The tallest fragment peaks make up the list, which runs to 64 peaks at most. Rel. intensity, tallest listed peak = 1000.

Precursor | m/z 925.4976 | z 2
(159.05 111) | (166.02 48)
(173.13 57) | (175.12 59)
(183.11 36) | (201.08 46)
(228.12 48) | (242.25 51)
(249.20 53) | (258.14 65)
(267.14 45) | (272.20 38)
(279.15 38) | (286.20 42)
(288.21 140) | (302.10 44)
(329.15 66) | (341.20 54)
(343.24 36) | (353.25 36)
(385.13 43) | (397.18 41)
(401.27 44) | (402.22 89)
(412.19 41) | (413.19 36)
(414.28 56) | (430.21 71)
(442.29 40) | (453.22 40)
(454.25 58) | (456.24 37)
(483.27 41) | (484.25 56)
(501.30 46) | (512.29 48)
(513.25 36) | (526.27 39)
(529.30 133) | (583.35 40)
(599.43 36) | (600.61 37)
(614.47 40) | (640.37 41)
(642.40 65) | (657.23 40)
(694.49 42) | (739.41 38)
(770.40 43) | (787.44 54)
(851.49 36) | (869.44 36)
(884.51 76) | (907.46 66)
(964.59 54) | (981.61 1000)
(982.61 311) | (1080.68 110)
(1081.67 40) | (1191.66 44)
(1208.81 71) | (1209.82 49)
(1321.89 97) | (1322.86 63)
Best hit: GADWVIQVPPPSVTDLR [confident, 99%]
PTMs: none; Elemental formula: C84H132N22O25; Backbone bonds with an ion: 9 of 16; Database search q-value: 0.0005; Species: Trypanosoma brucei; Stretches of unproven order: G1-W4, P11-D15
Annotation: {"immonium W": 159.05, "y1": 175.12, "y2": 288.21, "a4": 402.22, "b4-H2O": 412.19, "b4": 430.21, "a5": 501.30, "b5": 529.30, "a6": 614.47, "b6": 642.40, "b7": 770.40, "y7": 787.44, "b8-H2O": 851.49, "b8": 869.44, "y8": 884.51, "y9-NH3": 964.59, "y9": 981.61, "y9 13C": 982.61, "y10": 1080.68, "y10 13C": 1081.67, "y11-NH3": 1191.66, "y11": 1208.81, "y11 13C": 1209.82, "y12": 1321.89, "y12 13C": 1322.86}

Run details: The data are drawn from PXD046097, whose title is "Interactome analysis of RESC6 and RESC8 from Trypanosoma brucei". This sample is of Trypanosoma brucei origin. Sample details: strain: procyclic form 29-13; material: mitochondrial extract; extract: streptavidin pulldown of biotinylated proteins; genotype: RESC6-TurboID, RESC14 RNAi. enzyme=trypsin. Instrument = Orbitrap Fusion Lumos; fragmentation = HCD. Fragments were measured at unit resolution, so match them within 0.5 m/z.